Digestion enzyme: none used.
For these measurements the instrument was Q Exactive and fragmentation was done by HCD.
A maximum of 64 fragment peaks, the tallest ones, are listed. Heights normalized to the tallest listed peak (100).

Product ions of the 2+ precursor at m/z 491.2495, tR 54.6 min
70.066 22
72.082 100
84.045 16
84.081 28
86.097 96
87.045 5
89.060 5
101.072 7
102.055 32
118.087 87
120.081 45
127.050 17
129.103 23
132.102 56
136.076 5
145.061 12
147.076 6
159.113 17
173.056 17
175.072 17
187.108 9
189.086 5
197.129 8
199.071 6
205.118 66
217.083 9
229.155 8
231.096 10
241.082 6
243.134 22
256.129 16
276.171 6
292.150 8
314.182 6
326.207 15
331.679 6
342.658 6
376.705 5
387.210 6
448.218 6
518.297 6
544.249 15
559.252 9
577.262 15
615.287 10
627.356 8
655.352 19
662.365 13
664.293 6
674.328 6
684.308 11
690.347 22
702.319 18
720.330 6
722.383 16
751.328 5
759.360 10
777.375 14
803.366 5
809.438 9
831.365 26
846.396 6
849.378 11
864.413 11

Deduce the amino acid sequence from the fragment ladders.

The precursor ion at m/z 491.2495 carries charge 2+, so its neutral mass is 980.484 Da.

y ions in order from the C-terminus, measured from water plus a proton (19.018):
y1 118.087: +99.069 = V
y2 205.118: +87.031 = S
y3 292.150: +87.032 = S
y 662.365: +370.215 = unidentified residues
y 809.438: +147.073 = F
Taking the last y ion from MH+ leaves 172.05 = maybe D + G; order not shown

b series | from N-terminus | start H+ (1.007):
b2 173.056: +172.049 = maybe D + G; order not shown
b4 448.218: +275.162 = maybe F + K; order not shown
b5 577.262: +129.044 = E
b6 690.347: +113.085 = L/I
b7 777.375: +87.028 = S
b8 864.413: +87.038 = S
Beyond the last b ion, up to the whole peptide (MH+, less water): 99.07 = V

Between the cleavages of b 448.218 and y 662.365, by the precursor mass: 128.08 = K

Sequence with mass gaps: [172.049]FKELSSV. Mass does not tell L from I, so L stands for either.

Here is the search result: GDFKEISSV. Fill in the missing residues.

172.049: GD, 172.048 by calculation
The whole peptide comes to 980.481 Da, against 980.484 measured.

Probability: 99%
Fragment assignments:
mz,ion
72.082,imm. V
84.045,imm. E-H2O
84.081,imm. K-NH3
86.097,imm. L/I
102.055,imm. E
118.087,y1
120.081,imm. F
145.061,a2
147.076,int SS-CO
173.056,b2
175.072,int SS
187.108,y2-H2O
205.118,y2
243.134,int EI
276.171,int FK
292.150,y3
448.218,b4
518.297,int FKEI
559.252,b5-H2O
577.262,b5
662.365,y6
690.347,b6
759.360,b7-H2O
777.375,b7
809.438,y7
846.396,b8-H2O
864.413,b8